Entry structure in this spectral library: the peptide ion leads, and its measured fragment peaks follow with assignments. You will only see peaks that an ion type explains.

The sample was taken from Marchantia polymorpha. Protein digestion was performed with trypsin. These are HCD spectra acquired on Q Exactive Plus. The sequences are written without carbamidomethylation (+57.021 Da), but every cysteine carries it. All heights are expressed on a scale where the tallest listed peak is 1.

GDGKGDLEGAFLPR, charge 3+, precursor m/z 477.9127
101.071; 0.11 "int(GA-CO)" | 102.055; 0.36 "imm(E)" | 120.081; 1.00 "imm(F)" | 129.065; 0.08 "int(GA)" | 173.056; 0.09 "b2"
175.119; 0.25 "y1" | 186.123; 0.07 "int(GK)" | 233.164; 0.17 "int(FL-CO)" | 243.132; 0.06 "int(LE)" | 255.144; 0.22 "y2-NH3"
261.158; 0.06 "int(FL)" | 266.665; 0.09 "y4++" | 272.171; 0.65 "y2" | 276.133; 0.07 "int(GAF)" | 358.171; 0.08 "b4"
385.255; 0.43 "y3" | 530.219; 0.15 "b6" | 532.323; 0.89 "y4" | 603.361; 0.14 "y5" | 625.292; 0.07 "b7-H2O"
643.302; 0.30 "b7" | 660.380; 0.58 "y6" | 829.366; 0.16 "b9" | 900.410; 0.06 "b10"
Confidence in the match: 99%